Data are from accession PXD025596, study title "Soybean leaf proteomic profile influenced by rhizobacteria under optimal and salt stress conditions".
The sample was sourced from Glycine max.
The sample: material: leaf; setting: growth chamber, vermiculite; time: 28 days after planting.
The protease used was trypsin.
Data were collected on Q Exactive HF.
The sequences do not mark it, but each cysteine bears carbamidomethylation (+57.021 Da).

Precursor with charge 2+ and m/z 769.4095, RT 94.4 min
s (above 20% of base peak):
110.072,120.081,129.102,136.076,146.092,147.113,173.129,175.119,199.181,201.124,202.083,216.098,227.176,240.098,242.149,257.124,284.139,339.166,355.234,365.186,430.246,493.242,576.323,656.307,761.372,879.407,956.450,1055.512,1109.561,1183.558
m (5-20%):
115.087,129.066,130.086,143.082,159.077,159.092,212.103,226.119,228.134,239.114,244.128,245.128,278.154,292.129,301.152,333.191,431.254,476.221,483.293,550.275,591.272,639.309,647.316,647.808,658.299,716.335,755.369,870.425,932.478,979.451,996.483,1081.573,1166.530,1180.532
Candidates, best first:
- LLQQVSNVYQSMK (prob. 99%)
Modifications: none
Precursor error: +4.8 ppm
Explained intensity: 45%
Bonds covered: 10 of 12
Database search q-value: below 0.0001
Neutral mass: 1536.804 Da
Order not shown by the fragments: S6-N7
Assigned peaks: y1-H2O 129.102, y1-NH3 130.086, immonium Y 136.076, y1 147.113, a2 199.181, b2 227.176, y2 278.154, int(VSN) 301.152, b3 355.234, y3 365.186, y4-NH3 476.221, b4 483.293, y4 493.242, y11-H2O++ 647.316, y11-NH3++ 647.808, y5 656.307, y6 755.369, y8 956.450, y9 1055.512, y10 1183.558